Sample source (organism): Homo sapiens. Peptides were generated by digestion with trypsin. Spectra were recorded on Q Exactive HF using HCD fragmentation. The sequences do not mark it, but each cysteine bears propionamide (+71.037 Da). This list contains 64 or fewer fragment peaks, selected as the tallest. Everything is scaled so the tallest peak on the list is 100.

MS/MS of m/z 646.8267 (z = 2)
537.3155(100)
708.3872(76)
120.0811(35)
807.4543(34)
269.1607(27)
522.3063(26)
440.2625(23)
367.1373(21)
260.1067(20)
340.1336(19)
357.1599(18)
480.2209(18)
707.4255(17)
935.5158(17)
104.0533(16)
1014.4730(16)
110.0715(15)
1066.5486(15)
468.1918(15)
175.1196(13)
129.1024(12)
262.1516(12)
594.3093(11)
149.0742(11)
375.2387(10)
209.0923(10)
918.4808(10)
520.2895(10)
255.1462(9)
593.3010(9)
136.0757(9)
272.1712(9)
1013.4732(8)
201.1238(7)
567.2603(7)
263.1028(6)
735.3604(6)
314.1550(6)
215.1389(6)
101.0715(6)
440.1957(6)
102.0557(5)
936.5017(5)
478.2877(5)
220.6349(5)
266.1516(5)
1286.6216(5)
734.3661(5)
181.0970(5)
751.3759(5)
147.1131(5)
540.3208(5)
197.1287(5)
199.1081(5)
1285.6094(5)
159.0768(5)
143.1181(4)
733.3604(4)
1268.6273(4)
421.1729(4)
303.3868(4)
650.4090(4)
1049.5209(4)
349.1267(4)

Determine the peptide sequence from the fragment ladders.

The neutral mass is 1291.639 Da for the 2+ precursor at m/z 646.8267.

From a start of water plus a proton (19.018), the y ions read from the C-terminal end:
y1 175.1196: +156.1018 = R
y2 262.1516: +87.0320 = S
y3 375.2387: +113.0871 = L/I
y4 522.3063: +147.0676 = F
y5 708.3872: +186.0809 = W
y6 807.4543: +99.0671 = V
y7 935.5158: +128.0615 = Q
y8 1066.5486: +131.0328 = M
What remains between the final y ion and the whole peptide (MH+)? 226.10 = tentatively E + P, order unknown

What the steps support is [226.10 Da]MQVWFLSR; they leave the rest open. L = Leu or Ile.

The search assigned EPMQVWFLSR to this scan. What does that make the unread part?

226.10 = EP (calculated 226.095)
Peptide mass: 1291.638 Da (calculated).

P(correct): 0.99
What each peak is:
| m/z | ion |
|---|---|
| 101.0715 | Imm-Q |
| 102.0557 | a1 |
| 104.0533 | Imm-M |
| 120.0811 | Imm-F |
| 175.1196 | y1 |
| 199.1081 | a2 |
| 201.1238 | LS internal |
| 209.0923 | b2-18 |
| 260.1067 | MQ internal |
| 262.1516 | y2 |
| 340.1336 | b3-18 |
| 357.1599 | PMQ internal |
| 375.2387 | y3 |
| 468.1918 | b4-18 |
| 522.3063 | y4 |
| 567.2603 | b5-18 |
| 708.3872 | y5 |
| 807.4543 | y6 |
| 918.4808 | y7-17 |
| 935.5158 | y7 |
| 1014.4730 | b8-17 |
| 1049.5209 | y8-17 |
| 1066.5486 | y8 |